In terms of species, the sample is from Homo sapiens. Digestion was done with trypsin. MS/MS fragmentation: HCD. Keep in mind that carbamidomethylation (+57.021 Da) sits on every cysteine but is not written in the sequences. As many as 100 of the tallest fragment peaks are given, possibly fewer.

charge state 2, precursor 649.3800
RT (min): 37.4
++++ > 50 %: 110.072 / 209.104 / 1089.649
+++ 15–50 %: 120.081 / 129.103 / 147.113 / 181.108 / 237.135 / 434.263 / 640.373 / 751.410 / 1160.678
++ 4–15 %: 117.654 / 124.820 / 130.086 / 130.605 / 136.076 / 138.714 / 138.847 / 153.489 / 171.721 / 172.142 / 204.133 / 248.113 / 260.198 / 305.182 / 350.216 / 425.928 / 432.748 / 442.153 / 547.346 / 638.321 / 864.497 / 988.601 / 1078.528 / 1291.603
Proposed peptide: HATTNLLLSSLK, probability 99%
Modified residues: none
Chemical formula: C57H100N16O18
Theoretical neutral mass: 1296.7402 Da
Share of listed intensity explained: 73%
Bond coverage: 8 of 11
Observed mass: 1296.745 Da
Order not shown by the fragments: T4-L6
Assigned peaks: 110.072 (Imm-H), 129.103 (y1-H2O), 130.086 (y1-NH3), 147.113 (y1), 181.108 (a2), 209.104 (b2), 260.198 (y2), 432.748 (b8++), 434.263 (y4), 547.346 (y5), 638.321 (b6), 640.373 (precursor-H2O++), 751.410 (b7), 864.497 (b8), 988.601 (y9), 1089.649 (y10), 1160.678 (y11)